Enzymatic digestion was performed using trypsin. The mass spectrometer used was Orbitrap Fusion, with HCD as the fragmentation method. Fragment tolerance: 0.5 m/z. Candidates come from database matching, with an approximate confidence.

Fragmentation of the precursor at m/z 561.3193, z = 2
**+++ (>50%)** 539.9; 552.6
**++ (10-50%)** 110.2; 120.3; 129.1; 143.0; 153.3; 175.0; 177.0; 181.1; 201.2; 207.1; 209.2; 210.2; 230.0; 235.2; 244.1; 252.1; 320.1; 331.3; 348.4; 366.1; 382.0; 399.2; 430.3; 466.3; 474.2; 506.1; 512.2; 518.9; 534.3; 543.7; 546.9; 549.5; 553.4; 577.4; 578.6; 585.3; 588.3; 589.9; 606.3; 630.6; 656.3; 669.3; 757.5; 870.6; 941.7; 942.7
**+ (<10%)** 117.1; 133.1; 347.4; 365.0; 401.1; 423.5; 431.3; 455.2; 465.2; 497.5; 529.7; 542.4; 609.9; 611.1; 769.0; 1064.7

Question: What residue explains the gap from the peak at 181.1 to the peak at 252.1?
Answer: Delta = 71.0; match: alanine (A) (residue mass 71.0).

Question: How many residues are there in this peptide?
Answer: A total of 10 residues.

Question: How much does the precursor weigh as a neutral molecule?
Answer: Multiplying (m/z − 1.00728) by 2 gives a neutral mass of 1120.624 Da.

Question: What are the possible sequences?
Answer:
- [+43.0058]-HALTLLGEPK - 85%

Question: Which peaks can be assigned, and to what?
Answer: {"immonium H": 110.2, "y1-H2O": 129.1, "b1": 181.1, "y2": 244.1, "b2": 252.1, "b3": 365.0, "y4": 430.3, "y4 M+1": 431.3, "b4": 466.3, "y5": 543.7, "prec-H2O^2": 552.6, "y6": 656.3, "y7": 757.5, "y8": 870.6, "y9": 941.7, "y9 M+1": 942.7}

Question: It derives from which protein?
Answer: ABC transporter substrate-binding protein (KEC54_01460, A0AAX3WHR3), residues 49 to 58; number of other genes with the same peptide: 2.

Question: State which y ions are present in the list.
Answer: y2, y4, y5, y6, y7, y8 and y9.